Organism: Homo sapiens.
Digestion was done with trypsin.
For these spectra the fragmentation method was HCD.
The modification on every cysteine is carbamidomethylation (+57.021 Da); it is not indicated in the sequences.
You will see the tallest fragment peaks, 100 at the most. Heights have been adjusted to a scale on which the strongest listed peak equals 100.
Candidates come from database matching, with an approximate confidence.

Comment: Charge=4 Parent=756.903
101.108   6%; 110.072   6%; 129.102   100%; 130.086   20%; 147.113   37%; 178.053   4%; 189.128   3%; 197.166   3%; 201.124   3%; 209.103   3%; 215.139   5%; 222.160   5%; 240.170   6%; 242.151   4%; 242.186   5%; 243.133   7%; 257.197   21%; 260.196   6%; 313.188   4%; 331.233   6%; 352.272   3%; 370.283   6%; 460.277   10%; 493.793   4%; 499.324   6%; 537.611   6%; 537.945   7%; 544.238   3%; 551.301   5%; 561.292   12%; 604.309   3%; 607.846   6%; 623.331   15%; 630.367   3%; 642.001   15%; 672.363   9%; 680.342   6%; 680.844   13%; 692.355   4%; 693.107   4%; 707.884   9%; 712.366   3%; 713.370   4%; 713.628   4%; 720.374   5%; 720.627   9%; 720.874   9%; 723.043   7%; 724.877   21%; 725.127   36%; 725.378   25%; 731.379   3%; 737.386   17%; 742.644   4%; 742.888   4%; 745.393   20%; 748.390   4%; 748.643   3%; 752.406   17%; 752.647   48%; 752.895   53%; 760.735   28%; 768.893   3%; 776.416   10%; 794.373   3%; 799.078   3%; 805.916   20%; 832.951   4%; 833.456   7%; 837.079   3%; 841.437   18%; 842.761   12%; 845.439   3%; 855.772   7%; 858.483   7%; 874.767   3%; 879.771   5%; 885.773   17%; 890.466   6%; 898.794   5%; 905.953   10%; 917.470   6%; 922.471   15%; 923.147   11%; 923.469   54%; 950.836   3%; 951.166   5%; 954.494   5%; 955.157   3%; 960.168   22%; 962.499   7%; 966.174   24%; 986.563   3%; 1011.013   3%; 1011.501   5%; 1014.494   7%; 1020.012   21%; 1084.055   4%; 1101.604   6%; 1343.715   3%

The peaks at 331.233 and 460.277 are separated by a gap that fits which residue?
Subtraction gives 129.044, which matches the residue mass of glutamate (E) (129.043).

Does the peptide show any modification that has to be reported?
None to report.

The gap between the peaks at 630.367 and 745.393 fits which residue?
Difference 115.026, in line with aspartate (D) (residue mass 115.027).

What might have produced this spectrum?
1) KKLEMDLKDLEAHIDSANKNRDEAIK, probability 99%

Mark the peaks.
a1 at 101.108, imm. H at 110.072, b2++ at 129.102, y1-NH3 at 130.086, y1 at 147.113, AH internal at 209.103, LE-CO internal at 215.139, b2-NH3 at 240.170, y2-H2O at 242.186, LE internal at 243.133, b2 at 257.197, y2 at 260.196, y3 at 331.233, b3-H2O at 352.272, b3 at 370.283, y4 at 460.277, b8++ at 493.793, b4 at 499.324, y14+++ at 537.611, y14+++ isotope at 537.945, b9++ at 551.301, y15+++ at 561.292, y16+++ at 604.309, b10++ at 607.846, y11++ at 623.331, b5 at 630.367, y17+++ at 642.001, b11++ at 672.363, y18+++ at 680.342, y12++ at 680.844, b12++ at 707.884, y19+++ at 723.043, y25++++ at 724.877, y25++++ isotope at 725.127, y25++++ 2nd isotope at 725.378, y13++ at 737.386, b6 at 745.393, prec-H2O++++ at 752.406, prec-NH3++++ at 752.647, prec-NH3++++ isotope at 752.895, y20+++ at 760.735, b13++ at 776.416, y21+++ at 799.078, y14++ at 805.916, b14++ at 832.951, b14++ isotope at 833.456, y15++ at 841.437, y22+++ at 842.761, y7 at 845.439, b22+++ at 855.772, b7 at 858.483, y23+++ at 885.773, b15++ at 890.466, b23+++ at 898.794, y16++ at 905.953, b24+++ at 922.471, y24+++ at 923.469, b25+++ at 960.168, y17++ at 962.499, y25+++ at 966.174, b8 at 986.563, y18-H2O++ at 1011.013, y18-NH3++ at 1011.501, y18++ at 1020.012, y19++ at 1084.055, b9 at 1101.604, b11 at 1343.715